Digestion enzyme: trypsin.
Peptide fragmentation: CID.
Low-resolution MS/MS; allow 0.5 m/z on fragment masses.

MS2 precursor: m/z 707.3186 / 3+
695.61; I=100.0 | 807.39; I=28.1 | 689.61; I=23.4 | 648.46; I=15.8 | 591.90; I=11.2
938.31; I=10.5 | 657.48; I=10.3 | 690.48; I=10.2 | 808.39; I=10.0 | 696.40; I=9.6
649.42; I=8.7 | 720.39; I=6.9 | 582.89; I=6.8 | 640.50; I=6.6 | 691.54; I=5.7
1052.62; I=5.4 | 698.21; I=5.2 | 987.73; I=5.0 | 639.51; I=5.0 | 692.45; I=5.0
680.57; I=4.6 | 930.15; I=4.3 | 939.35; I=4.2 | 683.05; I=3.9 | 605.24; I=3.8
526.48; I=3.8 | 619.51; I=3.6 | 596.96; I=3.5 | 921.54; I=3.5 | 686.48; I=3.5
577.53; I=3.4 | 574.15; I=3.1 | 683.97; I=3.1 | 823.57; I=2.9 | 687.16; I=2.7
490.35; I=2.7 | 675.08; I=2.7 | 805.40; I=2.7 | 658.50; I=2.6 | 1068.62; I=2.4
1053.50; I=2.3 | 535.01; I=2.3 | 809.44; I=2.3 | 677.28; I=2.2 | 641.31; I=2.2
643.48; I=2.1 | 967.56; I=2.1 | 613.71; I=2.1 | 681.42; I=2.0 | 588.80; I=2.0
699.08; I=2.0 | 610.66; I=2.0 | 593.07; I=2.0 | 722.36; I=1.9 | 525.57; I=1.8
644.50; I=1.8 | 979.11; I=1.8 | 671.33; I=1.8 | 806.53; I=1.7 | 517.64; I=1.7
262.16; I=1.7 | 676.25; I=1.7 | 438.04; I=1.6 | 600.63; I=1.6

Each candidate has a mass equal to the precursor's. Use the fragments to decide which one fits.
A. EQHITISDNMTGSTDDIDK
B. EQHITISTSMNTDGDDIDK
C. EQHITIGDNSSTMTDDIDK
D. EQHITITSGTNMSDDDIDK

Candidate D, EQHITITSGTNMSDDDIDK.

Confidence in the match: near certain
Matched peaks: {"535.01": "b10++", "591.90": "b11++", "605.24": "y5+", "648.46": "b12-H2O++", "657.48": "b12++", "720.39": "y6+", "807.39": "y7+", "808.39": "y7+ M+1", "823.57": "b7+", "930.15": "b17++", "938.31": "y8+", "939.35": "y8+ M+1", "967.56": "b9+", "1052.62": "y9+", "1053.50": "y9+ M+1", "1068.62": "b10+"}